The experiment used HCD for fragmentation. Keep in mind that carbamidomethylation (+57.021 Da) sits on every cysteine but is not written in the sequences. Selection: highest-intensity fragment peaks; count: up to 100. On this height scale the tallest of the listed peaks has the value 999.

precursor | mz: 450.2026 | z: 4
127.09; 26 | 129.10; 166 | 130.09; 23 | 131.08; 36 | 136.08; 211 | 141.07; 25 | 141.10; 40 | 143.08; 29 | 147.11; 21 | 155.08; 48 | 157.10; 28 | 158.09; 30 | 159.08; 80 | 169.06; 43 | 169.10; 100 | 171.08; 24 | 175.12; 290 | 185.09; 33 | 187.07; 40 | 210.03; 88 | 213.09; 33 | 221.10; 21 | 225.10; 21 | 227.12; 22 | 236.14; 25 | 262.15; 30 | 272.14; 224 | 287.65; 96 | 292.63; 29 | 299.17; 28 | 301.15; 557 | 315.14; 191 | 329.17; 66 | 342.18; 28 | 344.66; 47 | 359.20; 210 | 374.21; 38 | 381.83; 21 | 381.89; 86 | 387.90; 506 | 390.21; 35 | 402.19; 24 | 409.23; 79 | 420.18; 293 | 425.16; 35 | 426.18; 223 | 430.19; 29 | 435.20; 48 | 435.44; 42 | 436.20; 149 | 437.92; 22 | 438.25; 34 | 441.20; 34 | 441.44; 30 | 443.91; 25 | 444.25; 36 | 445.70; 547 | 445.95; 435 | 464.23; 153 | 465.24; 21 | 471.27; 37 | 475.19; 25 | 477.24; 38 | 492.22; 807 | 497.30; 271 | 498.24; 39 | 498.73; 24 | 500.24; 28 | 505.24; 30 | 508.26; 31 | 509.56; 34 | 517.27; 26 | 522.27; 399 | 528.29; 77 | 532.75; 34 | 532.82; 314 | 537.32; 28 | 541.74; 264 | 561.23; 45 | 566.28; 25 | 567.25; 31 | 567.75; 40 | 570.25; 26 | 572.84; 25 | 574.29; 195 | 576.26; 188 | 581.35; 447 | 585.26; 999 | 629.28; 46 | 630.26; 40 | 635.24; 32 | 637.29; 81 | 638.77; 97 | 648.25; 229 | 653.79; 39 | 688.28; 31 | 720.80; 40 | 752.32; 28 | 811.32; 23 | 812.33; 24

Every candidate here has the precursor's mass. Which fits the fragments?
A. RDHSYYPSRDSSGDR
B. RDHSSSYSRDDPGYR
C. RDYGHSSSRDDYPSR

Candidate C. Matched b and y ion counts: 5 for A, 4 for B and 19 for C.

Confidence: 99%
Identified fragments: {"585.26": "y10++", "492.22": "b4", "445.95": "precursor-NH3++++", "522.27": "y4", "175.12": "y1", "541.74": "y9++", "272.14": "b2", "426.18": "b11+++", "136.08": "Imm-Y", "359.20": "y3", "315.14": "b5++", "576.26": "y10-H2O++", "464.23": "a4", "436.20": "y11+++", "638.77": "b11++", "637.29": "y5", "435.20": "b3", "629.28": "b5", "498.24": "y8++", "653.79": "y11++", "509.56": "y13+++", "532.75": "y9-H2O++", "185.09": "internal-PS", "158.09": "y1-NH3", "262.15": "y2", "505.24": "y4-NH3", "157.10": "internal-PS-CO", "752.32": "y6", "342.18": "y3-NH3", "475.19": "b4-NH3", "225.10": "internal-HS"}